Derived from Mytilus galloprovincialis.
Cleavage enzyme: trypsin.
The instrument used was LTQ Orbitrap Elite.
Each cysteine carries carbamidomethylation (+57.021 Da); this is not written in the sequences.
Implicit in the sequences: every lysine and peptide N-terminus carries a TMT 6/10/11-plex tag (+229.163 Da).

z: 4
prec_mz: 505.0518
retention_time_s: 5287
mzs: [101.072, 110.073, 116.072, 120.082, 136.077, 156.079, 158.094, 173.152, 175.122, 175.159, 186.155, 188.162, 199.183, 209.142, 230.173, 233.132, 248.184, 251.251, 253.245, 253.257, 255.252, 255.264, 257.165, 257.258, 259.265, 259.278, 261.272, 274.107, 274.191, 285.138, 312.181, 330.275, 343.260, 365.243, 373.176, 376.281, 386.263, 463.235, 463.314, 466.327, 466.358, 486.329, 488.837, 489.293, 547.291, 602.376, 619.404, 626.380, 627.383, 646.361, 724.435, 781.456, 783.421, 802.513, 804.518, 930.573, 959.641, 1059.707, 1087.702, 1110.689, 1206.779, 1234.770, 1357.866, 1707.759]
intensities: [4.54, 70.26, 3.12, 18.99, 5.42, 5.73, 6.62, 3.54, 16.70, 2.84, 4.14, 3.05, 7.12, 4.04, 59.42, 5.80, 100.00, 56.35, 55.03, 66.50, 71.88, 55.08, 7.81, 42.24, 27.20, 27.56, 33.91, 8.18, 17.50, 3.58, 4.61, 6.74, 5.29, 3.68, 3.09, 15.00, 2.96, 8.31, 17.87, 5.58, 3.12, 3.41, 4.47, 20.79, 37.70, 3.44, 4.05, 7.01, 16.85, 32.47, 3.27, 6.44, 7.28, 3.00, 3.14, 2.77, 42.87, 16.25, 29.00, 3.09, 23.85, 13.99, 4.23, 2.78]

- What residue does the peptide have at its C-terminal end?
  R, arginine.

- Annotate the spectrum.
  y1 +R 175.122; y2 +V 274.191; y5 +SGE 547.291; y6 +V 646.361; y7 +H 783.421; b3 +TGT 489.293; b4 +L 602.376; b5 +K 959.641; b6 +Q 1087.702; b7 +F 1234.770; y1-NH3 158.094; y2-NH3 257.165; a6 1059.707; a7 1206.779; internal SGE 274.107; internal VSGE 373.176; Imm-Q 101.072; Imm-H 110.073; Imm-F 120.082; cleaved tag 230.173

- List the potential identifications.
  TGTLKQFHVSGEVR
How sure: probable

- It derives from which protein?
  Vitellinogen open beta-sheet domain-containing protein (MGAL_10B011716, A0A8B6HL13), residues 2718 to 2731; number of other genes with the same peptide: 1.

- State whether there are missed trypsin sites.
  1, located after K5.

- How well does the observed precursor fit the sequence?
  Theoretical m/z 505.0453; mass error +12.8 ppm.